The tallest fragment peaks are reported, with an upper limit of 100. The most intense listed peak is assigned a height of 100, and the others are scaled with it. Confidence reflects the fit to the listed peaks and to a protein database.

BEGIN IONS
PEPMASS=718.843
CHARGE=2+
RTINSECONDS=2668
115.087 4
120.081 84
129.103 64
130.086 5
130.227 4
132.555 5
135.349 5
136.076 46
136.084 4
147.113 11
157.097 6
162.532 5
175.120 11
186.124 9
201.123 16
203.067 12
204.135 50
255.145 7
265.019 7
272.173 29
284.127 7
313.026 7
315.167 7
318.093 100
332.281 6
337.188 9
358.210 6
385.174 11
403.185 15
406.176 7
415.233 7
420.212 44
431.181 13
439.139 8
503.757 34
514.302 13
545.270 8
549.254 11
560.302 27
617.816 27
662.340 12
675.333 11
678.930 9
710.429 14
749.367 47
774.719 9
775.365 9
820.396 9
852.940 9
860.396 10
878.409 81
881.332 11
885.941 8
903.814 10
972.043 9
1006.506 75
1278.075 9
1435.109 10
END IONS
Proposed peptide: SDDIKESLESEGK
Posterior probability: 0.99
Molecular formula: C58H97N15O27
Explained intensity: 62%
Bond coverage: 11 of 12
Source protein: Arginyl-tRNA--protein transferase 1 (ATE1, O95260)
Residues: 144-156
Residues the ladder does not order: S10-E11
Identified fragments: y1-H2O+ at 129.103 | y1-NH3+ at 130.086 | y1+ at 147.113 | y2-H2O+ at 186.124 | internal SL at 201.123 | b2+ at 203.067 | y2+ at 204.135 | y3-H2O+ at 315.167 | b3+ at 318.093 | y4-NH3+ at 403.185 | y4+ at 420.212 | b4+ at 431.181 | y9++ at 503.757 | y5+ at 549.254 | y10++ at 560.302 | y11++ at 617.816 | y6+ at 662.340 | y12++ at 675.333 | y7+ at 749.367 | y8-H2O+ at 860.396 | y8+ at 878.409 | y9+ at 1006.506

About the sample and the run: The sample was prepared from Homo sapiens. The data were collected using HCD fragmentation.